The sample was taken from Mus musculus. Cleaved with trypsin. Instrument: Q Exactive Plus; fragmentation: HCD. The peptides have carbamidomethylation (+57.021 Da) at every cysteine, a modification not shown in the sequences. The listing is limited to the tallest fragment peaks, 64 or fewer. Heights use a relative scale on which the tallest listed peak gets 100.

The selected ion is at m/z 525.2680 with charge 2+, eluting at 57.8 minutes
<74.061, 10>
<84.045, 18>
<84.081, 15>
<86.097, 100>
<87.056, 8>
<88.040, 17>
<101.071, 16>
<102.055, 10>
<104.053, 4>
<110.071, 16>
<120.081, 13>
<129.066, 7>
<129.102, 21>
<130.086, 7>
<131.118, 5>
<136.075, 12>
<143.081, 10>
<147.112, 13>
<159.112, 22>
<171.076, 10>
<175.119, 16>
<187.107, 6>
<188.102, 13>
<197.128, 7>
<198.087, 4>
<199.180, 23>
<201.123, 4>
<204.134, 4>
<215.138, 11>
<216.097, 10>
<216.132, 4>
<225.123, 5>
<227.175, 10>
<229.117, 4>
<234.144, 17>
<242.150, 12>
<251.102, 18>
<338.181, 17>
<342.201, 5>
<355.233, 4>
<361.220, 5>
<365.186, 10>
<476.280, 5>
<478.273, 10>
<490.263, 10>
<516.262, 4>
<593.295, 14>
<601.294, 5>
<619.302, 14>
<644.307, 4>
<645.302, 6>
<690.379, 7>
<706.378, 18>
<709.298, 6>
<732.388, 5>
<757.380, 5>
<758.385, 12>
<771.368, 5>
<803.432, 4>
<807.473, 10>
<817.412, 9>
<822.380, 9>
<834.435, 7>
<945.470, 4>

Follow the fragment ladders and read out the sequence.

A neutral mass of 1048.521 Da follows from the precursor at m/z 525.2680 with charge 2+.

y series, C-terminal end first, starting from the mass of water plus a proton (19.018):
y1 147.112: +128.094 = K
y2 234.144: +87.032 = S
y3 365.186: +131.042 = M
y4 478.273: +113.087 = L/I
y5 593.295: +115.022 = D
y6 706.378: +113.083 = L/I
y7 834.435: +128.057 = Q
Last y ion to whole peptide (MH+): 215.09 = a gap consistent with N + T, or Q + S

That gives [215.09 Da]QLDLMSK; these steps do not settle the rest. I and L are not distinguished.

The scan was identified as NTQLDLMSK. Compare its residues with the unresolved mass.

215.09 = NT (calculated 215.091)
The whole peptide comes to 1048.522 Da, against 1048.521 measured.

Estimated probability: 0.99
Ions assigned: immonium T at 74.061 | immonium Q-NH3 at 84.045 | immonium K-NH3 at 84.081 | immonium L/I at 86.097 | a(1) at 87.056 | immonium D at 88.040 | immonium Q at 101.071 | immonium M at 104.053 | y(1)-H2O at 129.102 | y(1)-NH3 at 130.086 | y(1) at 147.112 | a(2) at 188.102 | b(2)-H2O at 198.087 | b(2) at 216.097 | y(2)-H2O at 216.132 | y(2) at 234.144 | int. LDL at 342.201 | y(3) at 365.186 | y(4) at 478.273 | prec-H2O^2 at 516.262 | y(5) at 593.295 | y(6) at 706.378 | y(7)-NH3 at 817.412 | y(7) at 834.435